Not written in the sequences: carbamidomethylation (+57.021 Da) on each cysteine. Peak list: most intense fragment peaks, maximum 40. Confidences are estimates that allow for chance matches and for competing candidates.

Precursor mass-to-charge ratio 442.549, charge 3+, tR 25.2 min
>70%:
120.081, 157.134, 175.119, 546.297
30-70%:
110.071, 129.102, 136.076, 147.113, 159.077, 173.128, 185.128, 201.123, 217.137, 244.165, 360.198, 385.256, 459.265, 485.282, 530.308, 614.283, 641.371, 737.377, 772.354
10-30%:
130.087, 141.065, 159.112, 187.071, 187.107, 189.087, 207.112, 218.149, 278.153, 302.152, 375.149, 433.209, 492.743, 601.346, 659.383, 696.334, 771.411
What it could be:
- STDAYELSVANR (almost certain)
Modifications: none | Molecular formula: C55H88N16O22 | Theoretical neutral mass: 1324.6259 Da | Intensity explained: 29% | Backbone bonds with an ion: 7 of 11
Fragment ions: 136.076 [Y immonium], 175.119 [y1+], 189.087 [b2+], 360.198 [y3+], 375.149 [b4+], 459.265 [y4+], 546.297 [y5+], 641.371 [y6-H2O+], 659.383 [y6+]

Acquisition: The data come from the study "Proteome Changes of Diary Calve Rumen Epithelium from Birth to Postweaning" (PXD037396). Origin (species): Bos taurus. The sample: strain: Holstein; material: rumen epithelium. Digested with trypsin. Instrument: Q Exactive HF; fragmentation: HCD.